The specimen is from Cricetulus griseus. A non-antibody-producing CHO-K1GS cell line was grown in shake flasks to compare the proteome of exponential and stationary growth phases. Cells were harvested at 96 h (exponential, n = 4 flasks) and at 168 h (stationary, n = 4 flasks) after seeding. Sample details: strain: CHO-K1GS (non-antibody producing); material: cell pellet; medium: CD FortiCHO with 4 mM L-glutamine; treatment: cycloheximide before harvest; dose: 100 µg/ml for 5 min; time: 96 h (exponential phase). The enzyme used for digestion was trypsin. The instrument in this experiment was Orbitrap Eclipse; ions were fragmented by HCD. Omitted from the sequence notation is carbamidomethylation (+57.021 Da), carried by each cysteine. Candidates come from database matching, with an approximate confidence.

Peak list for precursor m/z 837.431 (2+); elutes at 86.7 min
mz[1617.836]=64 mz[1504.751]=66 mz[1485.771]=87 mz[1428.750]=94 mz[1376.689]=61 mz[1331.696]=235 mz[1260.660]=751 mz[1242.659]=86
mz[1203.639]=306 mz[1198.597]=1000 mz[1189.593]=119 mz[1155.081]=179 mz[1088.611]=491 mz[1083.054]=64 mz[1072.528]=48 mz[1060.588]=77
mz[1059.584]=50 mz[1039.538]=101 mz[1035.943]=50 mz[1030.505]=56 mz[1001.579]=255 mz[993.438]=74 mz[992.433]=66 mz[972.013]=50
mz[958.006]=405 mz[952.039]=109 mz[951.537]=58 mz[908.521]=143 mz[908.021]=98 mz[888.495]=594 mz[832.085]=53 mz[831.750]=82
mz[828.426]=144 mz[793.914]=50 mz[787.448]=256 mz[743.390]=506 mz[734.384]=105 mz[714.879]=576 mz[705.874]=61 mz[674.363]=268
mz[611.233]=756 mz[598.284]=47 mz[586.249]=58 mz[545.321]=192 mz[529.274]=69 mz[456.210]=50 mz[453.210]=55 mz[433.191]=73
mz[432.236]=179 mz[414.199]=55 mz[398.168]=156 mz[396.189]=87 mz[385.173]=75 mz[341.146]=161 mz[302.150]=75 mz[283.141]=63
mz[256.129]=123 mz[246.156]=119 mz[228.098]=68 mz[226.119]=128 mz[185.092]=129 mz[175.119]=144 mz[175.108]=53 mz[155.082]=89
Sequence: STGPAGDSLTLELWAR, 0.99
Modifications: none | Formula: C73H116N20O25 | Monoisotopic mass: 1672.8420 Da | Measured neutral mass: 1672.847 Da | Residues the ladder does not order: none
Interpreted peaks:
y11	1260.660
y7	888.495
y13²⁺	714.879
y14²⁺	743.390
y9	1088.611
y10	1203.639
y5	674.363
y6	787.448
y8	1001.579
y12	1331.696
y4	545.321
y3	432.236
internal PAGD	341.146
p-H2O²⁺	828.426
y1	175.119
internal GPA	226.119
internal TGP	256.129
y2	246.156
y14-H2O²⁺	734.384
y13	1428.750
internal GP	155.082
y14	1485.771
b5-H2O	396.189
y11-H2O	1242.659
b3-H2O	228.098
internal GPAG	283.141
y13-H2O²⁺	705.874
b7	586.249
b6-H2O	453.210
b5	414.199
y15²⁺	793.914